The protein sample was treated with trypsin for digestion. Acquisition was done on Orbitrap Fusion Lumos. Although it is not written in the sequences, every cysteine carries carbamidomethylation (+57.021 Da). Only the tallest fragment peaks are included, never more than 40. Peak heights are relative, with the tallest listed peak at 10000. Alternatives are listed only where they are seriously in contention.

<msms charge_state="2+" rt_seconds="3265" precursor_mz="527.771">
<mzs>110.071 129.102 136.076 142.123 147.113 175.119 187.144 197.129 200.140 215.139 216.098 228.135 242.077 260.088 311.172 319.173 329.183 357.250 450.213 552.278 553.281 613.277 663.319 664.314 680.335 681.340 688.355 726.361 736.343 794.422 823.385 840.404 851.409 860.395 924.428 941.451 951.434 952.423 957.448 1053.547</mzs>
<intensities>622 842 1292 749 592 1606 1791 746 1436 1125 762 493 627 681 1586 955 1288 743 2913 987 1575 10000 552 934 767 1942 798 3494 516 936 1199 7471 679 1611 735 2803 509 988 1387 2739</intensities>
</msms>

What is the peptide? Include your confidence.
LTNIYMSGR
Probability correct: 99%

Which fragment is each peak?
613.277 = y_5, 840.404 = y_7, 726.361 = y_6, 450.213 = y_4, 941.451 = y_8, 187.144 = a_2, 175.119 = y_1, 311.172 = b_3-H2O, 200.140 = internal-NI-CO, 136.076 = immonium Y, 329.183 = b_3, 823.385 = y_7-NH3, 215.139 = b_2, 319.173 = y_3, 216.098 = internal-TN, 197.129 = b_2-H2O, 924.428 = y_8-NH3, 228.135 = internal-NI

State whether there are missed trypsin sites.
The peptide contains none.

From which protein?
DUF4773 domain-containing protein (g.30319, A0A1B6H059, Cuerna arida), residues 156 to 164.

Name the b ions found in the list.
b2 and b3.